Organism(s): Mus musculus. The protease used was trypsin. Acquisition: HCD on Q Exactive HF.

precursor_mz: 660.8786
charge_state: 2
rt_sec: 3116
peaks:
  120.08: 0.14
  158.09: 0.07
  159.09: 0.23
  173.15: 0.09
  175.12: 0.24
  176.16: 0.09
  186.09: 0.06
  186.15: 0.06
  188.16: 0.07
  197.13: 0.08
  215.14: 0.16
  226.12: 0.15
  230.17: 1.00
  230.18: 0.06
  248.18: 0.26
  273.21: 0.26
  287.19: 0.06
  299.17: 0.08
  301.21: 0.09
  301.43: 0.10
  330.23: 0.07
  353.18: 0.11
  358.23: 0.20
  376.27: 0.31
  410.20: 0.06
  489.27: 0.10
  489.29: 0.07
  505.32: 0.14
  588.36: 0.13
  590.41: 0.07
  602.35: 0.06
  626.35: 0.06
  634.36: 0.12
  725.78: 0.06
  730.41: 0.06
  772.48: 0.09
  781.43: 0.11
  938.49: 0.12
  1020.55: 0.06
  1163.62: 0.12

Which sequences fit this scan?
[+229.1629]-ATSVALTWSR (confidence 99%)

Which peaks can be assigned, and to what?
y1+ = 175.12; y9+ = 1020.55; b1+ = 301.21; b3+ = 489.29; b4+ = 588.36; b6+ = 772.48; y1-NH3+ = 158.09; a1+ = 273.21; immonium W = 159.09; whole tag = 230.17

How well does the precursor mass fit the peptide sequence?
Theory gives m/z 660.8773; the error is then +2.0 ppm.

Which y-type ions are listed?
y1 and y9.